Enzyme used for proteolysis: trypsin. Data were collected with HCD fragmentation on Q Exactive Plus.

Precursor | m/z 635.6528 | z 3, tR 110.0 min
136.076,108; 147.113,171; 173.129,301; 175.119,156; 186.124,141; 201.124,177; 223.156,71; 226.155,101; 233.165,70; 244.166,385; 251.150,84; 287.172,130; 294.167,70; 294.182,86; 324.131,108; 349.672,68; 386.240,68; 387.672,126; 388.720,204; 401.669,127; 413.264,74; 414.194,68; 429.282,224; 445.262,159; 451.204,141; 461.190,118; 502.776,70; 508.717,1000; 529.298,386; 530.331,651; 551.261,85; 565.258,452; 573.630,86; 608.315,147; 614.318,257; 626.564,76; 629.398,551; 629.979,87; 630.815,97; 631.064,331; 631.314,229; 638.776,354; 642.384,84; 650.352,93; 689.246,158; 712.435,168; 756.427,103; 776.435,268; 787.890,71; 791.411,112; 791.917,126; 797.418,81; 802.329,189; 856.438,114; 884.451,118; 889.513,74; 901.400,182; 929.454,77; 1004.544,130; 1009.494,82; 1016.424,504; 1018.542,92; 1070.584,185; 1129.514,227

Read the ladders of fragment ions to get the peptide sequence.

From precursor m/z 635.6528 and charge 3+, the neutral mass comes to 1903.937 Da.

y-ion ladder, read starting at the C-terminus, from H2O plus a proton (19.018):
y1 147.113: +128.095 = K
y2 244.166: +97.053 = P
y4 429.282: +185.116 = a gap consistent with G + K
y5 530.331: +101.049 = T
y6 629.398: +99.067 = V
y7 776.435: +147.037 = M(+15.99)
y8 889.513: +113.078 = L/I
y9 1004.544: +115.031 = D
End of the y ladder to MH+: 900.40 = a gap of unknown composition

b series, N-terminal residue first, counted from a proton (1.007):
b? 324.131: +323.124 = a gap consistent with H + W
b? 461.190: +137.059 = H
b? 689.246: +228.056 = C(+125.05)
b? 802.329: +113.083 = L/I
b? 901.400: +99.071 = V
b? 1016.424: +115.024 = D
b? 1129.514: +113.090 = L/I

Partial sequence: (323.124 Da)HC(nem)LVDLM(ox)VT(185.116 Da)PK. Any L could be I.

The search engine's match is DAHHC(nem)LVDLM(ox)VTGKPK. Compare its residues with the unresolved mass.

323.124 = DAH (calculated 323.123)
185.116 = GK (calculated 185.116)
Whole peptide: calculated 1903.928 Da, measured 1903.937.

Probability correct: 0.99
Identified fragments: [(508.717, "b8^2+"), (530.331, "y5"), (629.398, "y6"), (1016.424, "b8"), (565.258, "b9^2+"), (244.166, "y2"), (638.776, "b10^2+"), (173.129, "int VT-CO"), (776.435, "y7"), (614.318, "prec-CH4SO^3+"), (1129.514, "b9"), (429.282, "y4"), (388.720, "y7^2+"), (802.329, "b6"), (901.400, "b7"), (201.124, "int VT"), (147.113, "y1"), (712.435, "y7-CH4SO"), (445.262, "y8^2+"), (689.246, "b5"), (451.204, "b7^2+"), (186.124, "int GK"), (1004.544, "y9"), (287.172, "int TGK"), (401.669, "b6^2+"), (791.917, "y13^2+ isotope"), (461.190, "b4"), (791.411, "y13^2+"), (324.131, "b3"), (226.155, "y2-H2O"), (629.979, "prec-NH3^3+"), (573.630, "y14^3+"), (889.513, "y8"), (413.264, "y8-CH4SO^2+"), (502.776, "y9^2+"), (386.240, "int VTGK")]